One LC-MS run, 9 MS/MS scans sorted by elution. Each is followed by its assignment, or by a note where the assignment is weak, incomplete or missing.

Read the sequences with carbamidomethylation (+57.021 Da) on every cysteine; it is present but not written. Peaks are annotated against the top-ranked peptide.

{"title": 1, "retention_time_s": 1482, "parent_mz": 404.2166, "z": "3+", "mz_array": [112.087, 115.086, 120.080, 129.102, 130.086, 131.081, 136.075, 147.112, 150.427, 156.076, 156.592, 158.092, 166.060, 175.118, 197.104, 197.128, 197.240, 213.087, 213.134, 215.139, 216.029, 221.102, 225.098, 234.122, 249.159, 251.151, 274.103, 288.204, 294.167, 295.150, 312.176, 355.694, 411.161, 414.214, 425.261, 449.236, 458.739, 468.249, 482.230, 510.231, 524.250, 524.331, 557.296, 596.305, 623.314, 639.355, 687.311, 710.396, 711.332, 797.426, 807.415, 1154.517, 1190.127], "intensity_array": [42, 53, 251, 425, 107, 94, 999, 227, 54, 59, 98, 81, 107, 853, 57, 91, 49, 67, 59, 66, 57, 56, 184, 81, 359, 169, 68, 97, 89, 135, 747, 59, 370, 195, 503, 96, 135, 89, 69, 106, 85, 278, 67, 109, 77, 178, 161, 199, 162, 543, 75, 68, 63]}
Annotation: {"175.118": "y1 +R", "312.176": "y2 +H", "156.592": "y2^2+", "425.261": "y3 +L", "213.134": "y3^2+", "524.331": "y4 +V", "639.355": "y5 +N(deam)", "710.396": "y6 +A", "355.694": "y6^2+", "797.426": "y7 +S", "414.214": "b3 +YIH", "687.311": "b6 +SAN(deam)", "158.092": "y1-NH3", "294.167": "y2-H2O", "295.150": "y2-NH3", "458.739": "y8-H2O^2+", "249.159": "a2", "197.104": "int(HS-CO)", "225.098": "int(HS)", "251.151": "int(IH)", "274.103": "int(SAN(deam))", "411.161": "int(HSAN(deam))", "112.087": "imm. R-NH3", "136.075": "imm. Y"}
Interpretation: YIHSAN(deam)VLHR
ID confidence: confident, 99%
Close rivals: -
Elemental formula: C54H83N17O15
Precursor error: +2.1 ppm
Cleavages seen: 7 of 9

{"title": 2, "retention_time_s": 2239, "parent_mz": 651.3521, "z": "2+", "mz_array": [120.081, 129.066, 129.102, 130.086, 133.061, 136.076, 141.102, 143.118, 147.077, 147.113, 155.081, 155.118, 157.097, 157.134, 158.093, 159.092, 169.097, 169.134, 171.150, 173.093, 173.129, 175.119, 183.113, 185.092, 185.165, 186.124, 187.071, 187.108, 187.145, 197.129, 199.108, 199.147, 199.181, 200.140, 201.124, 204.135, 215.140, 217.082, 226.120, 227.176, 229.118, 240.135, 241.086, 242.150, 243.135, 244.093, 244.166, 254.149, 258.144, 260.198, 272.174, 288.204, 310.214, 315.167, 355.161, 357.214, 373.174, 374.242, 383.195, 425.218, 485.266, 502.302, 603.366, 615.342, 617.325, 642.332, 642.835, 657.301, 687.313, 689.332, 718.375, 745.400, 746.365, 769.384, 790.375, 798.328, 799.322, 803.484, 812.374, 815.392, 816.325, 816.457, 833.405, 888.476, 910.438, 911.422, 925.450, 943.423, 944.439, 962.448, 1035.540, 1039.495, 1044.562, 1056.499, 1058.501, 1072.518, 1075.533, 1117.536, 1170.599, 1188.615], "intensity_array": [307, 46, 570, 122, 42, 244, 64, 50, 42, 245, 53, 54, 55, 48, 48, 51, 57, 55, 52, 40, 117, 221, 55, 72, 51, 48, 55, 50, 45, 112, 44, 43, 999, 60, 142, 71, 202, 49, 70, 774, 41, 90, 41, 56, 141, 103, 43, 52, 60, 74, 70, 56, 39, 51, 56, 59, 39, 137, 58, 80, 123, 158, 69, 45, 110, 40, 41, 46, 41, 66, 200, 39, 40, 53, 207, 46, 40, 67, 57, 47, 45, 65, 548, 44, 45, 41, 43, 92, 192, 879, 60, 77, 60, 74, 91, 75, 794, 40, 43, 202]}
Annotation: no ion series assigned
Interpretation: unidentified

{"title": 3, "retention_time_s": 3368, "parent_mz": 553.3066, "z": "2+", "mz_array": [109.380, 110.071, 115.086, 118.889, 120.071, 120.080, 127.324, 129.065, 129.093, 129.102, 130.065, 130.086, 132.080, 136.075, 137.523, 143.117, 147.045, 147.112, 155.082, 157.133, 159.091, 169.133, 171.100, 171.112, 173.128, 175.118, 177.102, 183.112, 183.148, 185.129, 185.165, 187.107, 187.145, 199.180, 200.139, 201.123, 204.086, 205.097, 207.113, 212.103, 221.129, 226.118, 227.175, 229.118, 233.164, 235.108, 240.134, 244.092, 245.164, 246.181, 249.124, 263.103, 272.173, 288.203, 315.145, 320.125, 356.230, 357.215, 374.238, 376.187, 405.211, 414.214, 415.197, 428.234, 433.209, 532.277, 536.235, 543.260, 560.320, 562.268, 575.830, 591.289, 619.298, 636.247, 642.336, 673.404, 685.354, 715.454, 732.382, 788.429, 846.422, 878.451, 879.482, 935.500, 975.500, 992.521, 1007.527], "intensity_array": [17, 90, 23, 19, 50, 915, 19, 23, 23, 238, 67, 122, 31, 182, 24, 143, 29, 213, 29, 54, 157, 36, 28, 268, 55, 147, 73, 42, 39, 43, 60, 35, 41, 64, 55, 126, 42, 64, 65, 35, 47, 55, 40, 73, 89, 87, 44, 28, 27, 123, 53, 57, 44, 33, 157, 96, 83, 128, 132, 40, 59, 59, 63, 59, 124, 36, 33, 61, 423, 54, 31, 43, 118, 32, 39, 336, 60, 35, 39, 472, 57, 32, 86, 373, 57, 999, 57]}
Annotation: {"147.112": "y1 +K", "246.181": "y2 +V", "374.238": "y3 +Q", "560.320": "y4 +W", "673.404": "y5 +L", "788.429": "y6 +D", "935.500": "y7 +F", "992.521": "y8 +G", "171.112": "b2 +IG", "433.209": "b4 +FD", "732.382": "b6 +LW", "129.102": "y1-H2O", "130.086": "y1-NH3", "356.230": "y3-H2O", "357.215": "y3-NH3", "975.500": "y8-NH3", "415.197": "b4-H2O", "143.117": "a2", "405.211": "a4", "177.102": "int(GF-CO)", "201.123": "int(DL-CO)", "205.097": "int(GF)", "229.118": "int(DL)", "235.108": "int(FD-CO)", "263.103": "int(FD)", "315.145": "int(WQ)", "320.125": "int(GFD)", "376.187": "int(FDL)", "414.214": "int(WQV)", "543.260": "int(DLWQ)", "562.268": "int(FDLW)", "120.080": "imm. F", "159.091": "imm. W"}
Interpretation: IGFDLWQVK
ID confidence: confident, 99%
Close rivals: -
Elemental formula: C54H80N12O13
Precursor error: +1.7 ppm
Cleavages seen: 8 of 8
Specificity: one end was not made by the enzyme

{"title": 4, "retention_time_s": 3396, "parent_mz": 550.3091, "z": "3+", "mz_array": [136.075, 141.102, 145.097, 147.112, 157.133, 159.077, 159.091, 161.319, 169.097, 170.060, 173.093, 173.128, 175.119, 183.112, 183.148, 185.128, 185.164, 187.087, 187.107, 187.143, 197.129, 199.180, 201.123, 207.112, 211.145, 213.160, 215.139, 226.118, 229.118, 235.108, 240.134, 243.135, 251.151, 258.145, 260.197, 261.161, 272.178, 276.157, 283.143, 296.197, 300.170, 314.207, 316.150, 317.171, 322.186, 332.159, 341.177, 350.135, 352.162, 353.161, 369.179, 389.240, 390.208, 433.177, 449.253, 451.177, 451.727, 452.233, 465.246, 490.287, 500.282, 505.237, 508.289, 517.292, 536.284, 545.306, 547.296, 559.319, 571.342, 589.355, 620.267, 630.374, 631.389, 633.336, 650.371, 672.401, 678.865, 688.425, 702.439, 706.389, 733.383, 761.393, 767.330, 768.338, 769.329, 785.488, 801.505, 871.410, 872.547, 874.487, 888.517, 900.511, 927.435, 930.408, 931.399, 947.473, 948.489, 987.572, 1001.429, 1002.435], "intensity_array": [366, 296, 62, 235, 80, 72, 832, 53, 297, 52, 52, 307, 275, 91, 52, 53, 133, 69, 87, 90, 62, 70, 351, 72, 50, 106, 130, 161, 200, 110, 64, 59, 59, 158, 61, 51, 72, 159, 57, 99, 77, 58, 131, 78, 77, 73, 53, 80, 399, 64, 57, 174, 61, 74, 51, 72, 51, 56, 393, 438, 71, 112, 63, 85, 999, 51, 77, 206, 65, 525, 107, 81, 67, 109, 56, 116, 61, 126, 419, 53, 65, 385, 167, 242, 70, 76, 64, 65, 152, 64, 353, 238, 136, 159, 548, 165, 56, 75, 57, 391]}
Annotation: {"147.112": "y1 +K", "276.157": "y2 +E", "389.240": "y3 +L", "490.287": "y4 +T", "589.355": "y5 +V", "702.439": "y6 +L", "888.517": "y7 +W", "352.162": "b3 +N(deam)VH", "465.246": "b4 +L", "536.284": "b5 +A", "633.336": "b6 +P", "317.171": "b6^2+", "761.393": "b7 +Q", "947.473": "b8 +W", "258.145": "y2-H2O", "571.342": "y5-H2O", "500.282": "y8-NH3^2+", "678.865": "b12-NH3^2+", "187.107": "a2", "508.289": "a5", "141.102": "int(AP-CO)", "157.133": "int(LA-CO)", "169.097": "int(AP)", "173.128": "int(VT-CO)", "183.112": "int(VT-H2O)", "185.128": "int(LA)", "185.164": "int(LV-CO)", "187.143": "int(TL-CO)", "197.129": "int(TL-H2O)", "201.123": "int(VT)", "213.160": "int(LV)", "215.139": "int(TL)", "226.118": "int(PQ)", "243.135": "int(LE)", "251.151": "int(HL)", "272.178": "int(WL-CO)", "296.197": "int(LVT-H2O)", "300.170": "int(WL)", "314.207": "int(LVT)", "322.186": "int(HLA)", "159.091": "imm. W"}
Interpretation: N(deam)VHLAPQWLVTLEK
ID confidence: confident, 98%
Close rivals: -
Elemental formula: C77H121N19O21
Precursor error: +4.3 ppm
Cleavages seen: 11 of 13

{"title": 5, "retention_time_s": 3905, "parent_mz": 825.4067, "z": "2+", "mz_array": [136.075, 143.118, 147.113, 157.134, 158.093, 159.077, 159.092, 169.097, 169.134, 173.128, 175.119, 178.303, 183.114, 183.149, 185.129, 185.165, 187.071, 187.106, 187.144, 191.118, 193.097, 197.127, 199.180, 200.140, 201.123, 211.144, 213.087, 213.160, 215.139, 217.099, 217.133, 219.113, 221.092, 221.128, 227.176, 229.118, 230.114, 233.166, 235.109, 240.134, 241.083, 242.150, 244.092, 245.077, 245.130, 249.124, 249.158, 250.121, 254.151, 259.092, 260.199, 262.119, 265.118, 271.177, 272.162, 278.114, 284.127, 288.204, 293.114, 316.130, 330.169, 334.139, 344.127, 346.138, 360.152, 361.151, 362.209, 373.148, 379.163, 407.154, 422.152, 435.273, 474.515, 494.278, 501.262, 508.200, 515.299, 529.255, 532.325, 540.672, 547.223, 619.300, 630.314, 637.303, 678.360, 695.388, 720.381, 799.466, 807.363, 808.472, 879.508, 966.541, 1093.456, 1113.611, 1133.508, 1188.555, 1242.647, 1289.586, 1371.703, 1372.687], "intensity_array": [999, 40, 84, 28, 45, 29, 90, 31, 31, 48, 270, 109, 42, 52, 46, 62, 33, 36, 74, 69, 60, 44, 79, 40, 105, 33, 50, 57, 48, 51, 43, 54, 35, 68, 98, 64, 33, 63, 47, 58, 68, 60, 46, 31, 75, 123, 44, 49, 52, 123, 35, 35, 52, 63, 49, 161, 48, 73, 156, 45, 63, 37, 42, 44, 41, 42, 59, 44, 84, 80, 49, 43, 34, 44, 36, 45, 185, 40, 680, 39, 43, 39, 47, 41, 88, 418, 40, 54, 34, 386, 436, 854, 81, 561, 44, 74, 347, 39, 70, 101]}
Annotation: {"175.119": "y1 +R", "288.204": "y2 +L", "435.273": "y3 +F", "532.325": "y4 +P", "695.388": "y5 +Y", "808.472": "y6 +L", "879.508": "y7 +A", "966.541": "y8 +S", "1113.611": "y9 +F", "1242.647": "y10 +E", "1371.703": "y11 +E", "278.114": "b3 +GGY", "407.154": "b4 +E", "158.093": "y1-NH3", "271.177": "y2-NH3", "515.299": "y4-NH3", "678.360": "y5-NH3", "250.121": "a3", "379.163": "a4", "157.134": "int(AL-CO)", "159.077": "int(SA)", "185.129": "int(AL)", "193.097": "int(GY-CO)", "217.099": "int(FS-H2O)", "217.133": "int(PF-CO)", "221.092": "int(GY)", "235.109": "int(FS)", "241.083": "int(EE-H2O)", "245.130": "int(PF)", "254.151": "int(SAL-H2O)", "259.092": "int(EE)", "265.118": "int(YE-CO)", "272.162": "int(SAL)", "293.114": "int(YE)", "136.075": "imm. Y"}
Interpretation: GGYEEFSALYPFLR as its M+1 isotope
ID confidence: confident, 99%
Close rivals: -
Elemental formula: C79H109N17O22
Cleavages seen: 11 of 13

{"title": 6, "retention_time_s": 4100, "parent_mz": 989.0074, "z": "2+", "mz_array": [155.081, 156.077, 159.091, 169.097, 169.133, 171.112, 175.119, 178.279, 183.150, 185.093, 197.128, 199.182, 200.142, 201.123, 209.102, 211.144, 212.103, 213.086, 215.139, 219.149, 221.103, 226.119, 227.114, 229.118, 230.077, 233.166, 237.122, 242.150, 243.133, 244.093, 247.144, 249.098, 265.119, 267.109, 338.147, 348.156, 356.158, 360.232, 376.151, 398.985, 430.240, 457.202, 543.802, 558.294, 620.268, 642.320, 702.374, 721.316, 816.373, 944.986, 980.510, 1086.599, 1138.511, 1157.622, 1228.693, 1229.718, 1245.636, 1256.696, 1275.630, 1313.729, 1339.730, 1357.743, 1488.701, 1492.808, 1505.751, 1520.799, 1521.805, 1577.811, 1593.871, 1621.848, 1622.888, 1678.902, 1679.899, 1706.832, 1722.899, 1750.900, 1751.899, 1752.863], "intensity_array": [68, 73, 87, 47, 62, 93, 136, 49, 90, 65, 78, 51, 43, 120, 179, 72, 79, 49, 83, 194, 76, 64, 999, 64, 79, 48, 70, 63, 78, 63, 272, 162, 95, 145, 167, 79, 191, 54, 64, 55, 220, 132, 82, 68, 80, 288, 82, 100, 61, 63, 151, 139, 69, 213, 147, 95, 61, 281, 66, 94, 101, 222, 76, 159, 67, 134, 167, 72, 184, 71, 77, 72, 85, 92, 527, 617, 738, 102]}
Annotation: {"227.114": "y2 +HA", "356.158": "y3 +E", "457.202": "y4 +T", "620.268": "y5 +Y", "721.316": "y6 +T", "1275.630": "y11", "247.144": "b2 +VF", "360.232": "b3 +L", "702.374": "b6 +ENV", "1086.599": "b9 +IRD", "543.802": "b9^2+", "1157.622": "b10 +A", "1256.696": "b11 +V", "1357.743": "b12 +T", "1520.799": "b13 +Y", "1621.848": "b14 +T", "1750.900": "b15 +E", "209.102": "y2-H2O", "338.147": "y3-H2O", "1339.730": "b12-H2O", "219.149": "a2", "1492.808": "a13", "1593.871": "a14", "1722.899": "a15", "980.510": "precursor-NH3^2+", "171.112": "int(AV)", "201.123": "int(VT)", "215.139": "int(LE-CO)", "237.122": "int(TY-CO)", "243.133": "int(LE)", "244.093": "int(EN)", "249.098": "int(EH-H2O)", "265.119": "int(TY)", "267.109": "int(EH)", "1521.805": "b13 iso1", "1751.899": "b15 iso1"}
Interpretation: VFLENVIRDAVTYTEHA
ID confidence: confident, 99%
Close rivals: -
Elemental formula: C89H137N23O28
Precursor error: -0.0 ppm
Cleavages seen: 10 of 16
Specificity: one end was not made by the enzyme

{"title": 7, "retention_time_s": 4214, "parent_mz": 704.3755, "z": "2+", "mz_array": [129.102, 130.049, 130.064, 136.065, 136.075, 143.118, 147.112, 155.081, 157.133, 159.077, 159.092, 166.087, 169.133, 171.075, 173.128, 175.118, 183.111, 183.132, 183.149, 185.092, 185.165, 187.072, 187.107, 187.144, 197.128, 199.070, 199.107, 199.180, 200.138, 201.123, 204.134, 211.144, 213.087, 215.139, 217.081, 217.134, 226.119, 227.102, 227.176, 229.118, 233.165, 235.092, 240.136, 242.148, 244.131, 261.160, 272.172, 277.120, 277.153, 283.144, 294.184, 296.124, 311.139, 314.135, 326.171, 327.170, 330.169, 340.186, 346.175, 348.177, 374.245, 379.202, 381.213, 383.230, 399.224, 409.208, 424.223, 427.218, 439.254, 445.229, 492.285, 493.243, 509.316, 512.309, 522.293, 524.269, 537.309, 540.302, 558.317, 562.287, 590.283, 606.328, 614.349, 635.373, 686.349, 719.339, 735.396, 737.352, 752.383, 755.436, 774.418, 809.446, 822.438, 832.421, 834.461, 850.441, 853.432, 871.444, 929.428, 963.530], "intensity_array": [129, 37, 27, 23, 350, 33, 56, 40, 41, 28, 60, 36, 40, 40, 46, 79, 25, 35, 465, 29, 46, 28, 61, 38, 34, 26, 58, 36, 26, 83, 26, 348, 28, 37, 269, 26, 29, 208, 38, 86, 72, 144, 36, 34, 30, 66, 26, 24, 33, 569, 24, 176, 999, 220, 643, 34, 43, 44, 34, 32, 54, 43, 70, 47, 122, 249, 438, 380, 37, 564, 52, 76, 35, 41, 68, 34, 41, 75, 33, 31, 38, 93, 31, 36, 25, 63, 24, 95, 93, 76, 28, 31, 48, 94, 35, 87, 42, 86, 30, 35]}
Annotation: {"235.092": "y2 +DT", "348.177": "y3 +L", "445.229": "y4 +P", "558.317": "y5 +L", "871.444": "y8 +PES", "311.139": "b2 +YF", "424.223": "b3 +I", "537.309": "b4 +L", "850.441": "b7 +PES", "963.530": "b8 +L", "217.081": "y2-H2O", "330.169": "y3-H2O", "427.218": "y4-H2O", "540.302": "y5-H2O", "853.432": "y8-H2O", "832.421": "b7-H2O", "283.144": "a2", "509.316": "a4", "822.438": "a7", "173.128": "int(SL-CO)", "183.111": "int(SL-H2O)", "183.149": "int(LP-CO)", "199.107": "int(PE-CO)", "199.180": "int(IL-CO)", "201.123": "int(SL)", "211.144": "int(LP)", "227.102": "int(PE)", "227.176": "int(IL)", "229.118": "int(LD)", "233.165": "int(FI-CO)", "261.160": "int(FI)", "296.124": "int(PES-H2O)", "314.135": "int(PES)", "326.171": "int(PLD)", "340.186": "int(LPE)", "374.245": "int(FIL)", "439.254": "int(LPLD)", "524.269": "int(PESLP)", "136.075": "imm. Y"}
Interpretation: YFILPESLPLDT
ID confidence: confident, 99%
Close rivals: -
Elemental formula: C68H102N12O20
Precursor error: +2.2 ppm
Cleavages seen: 7 of 11
Specificity: one end was not made by the enzyme

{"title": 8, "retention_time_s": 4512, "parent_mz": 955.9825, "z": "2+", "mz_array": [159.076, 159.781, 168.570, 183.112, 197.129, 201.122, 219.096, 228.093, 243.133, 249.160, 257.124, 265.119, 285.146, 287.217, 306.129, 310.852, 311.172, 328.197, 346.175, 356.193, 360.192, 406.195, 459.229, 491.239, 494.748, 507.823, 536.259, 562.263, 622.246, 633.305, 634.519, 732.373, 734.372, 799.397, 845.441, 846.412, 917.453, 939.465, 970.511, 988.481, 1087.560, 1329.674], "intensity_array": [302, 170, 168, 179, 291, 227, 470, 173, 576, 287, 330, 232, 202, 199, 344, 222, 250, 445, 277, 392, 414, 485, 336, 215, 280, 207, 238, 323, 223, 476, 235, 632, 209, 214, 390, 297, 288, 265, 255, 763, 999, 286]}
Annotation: {"219.096": "y2 +AE", "306.129": "y3 +S", "356.193": "b5", "846.412": "b9", "917.453": "b10 +A", "988.481": "b11 +A", "1087.560": "b12 +V", "1329.674": "b14 +LE", "328.197": "a5", "257.124": "int(GAGA)", "360.192": "int(PVY)", "406.195": "int(LEY)", "562.263": "int(PVYMA)", "633.305": "int(PVYMAA)"}
Interpretation: VGAGAPVYMAAVLEYLSAE
ID confidence: probable, 90%
Close rivals: -
Elemental formula: C87H135N19O27S
Precursor error: +0.5 ppm
Cleavages seen: 8 of 18
Specificity: one end was not made by the enzyme

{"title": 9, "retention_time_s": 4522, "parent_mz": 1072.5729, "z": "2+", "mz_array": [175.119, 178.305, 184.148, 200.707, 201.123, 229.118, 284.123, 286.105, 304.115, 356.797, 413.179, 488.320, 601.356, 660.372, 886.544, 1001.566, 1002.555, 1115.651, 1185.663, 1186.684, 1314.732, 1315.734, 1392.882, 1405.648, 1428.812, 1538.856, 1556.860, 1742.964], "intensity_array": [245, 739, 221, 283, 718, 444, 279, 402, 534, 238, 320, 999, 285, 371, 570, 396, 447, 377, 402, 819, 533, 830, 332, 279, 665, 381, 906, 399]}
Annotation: {"175.119": "y1 +R", "488.320": "y4 +LLS", "660.372": "y6 +GD", "886.544": "y8 +IL", "1001.566": "y9 +D", "1314.732": "y12 +EAL", "304.115": "b3 +STD", "1538.856": "y14-NH3", "286.105": "b3-H2O", "1315.734": "y12 iso1"}
Interpretation: STDVSVQLEALDILGDLLSR
ID confidence: probable, 90%
Close rivals: -
Elemental formula: C92H158N24O34
Precursor error: -2.8 ppm
Cleavages seen: 7 of 19

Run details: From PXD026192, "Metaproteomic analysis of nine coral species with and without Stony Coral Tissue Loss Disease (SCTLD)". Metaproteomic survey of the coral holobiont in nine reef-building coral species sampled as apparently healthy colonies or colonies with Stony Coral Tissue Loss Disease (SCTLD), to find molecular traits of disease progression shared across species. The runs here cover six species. Experimental condition: organism: Dichocoenia stokesii; material: coral nubbin (tissue with skeleton). The enzyme used for digestion was trypsin. Spectrometer: Orbitrap Fusion Lumos.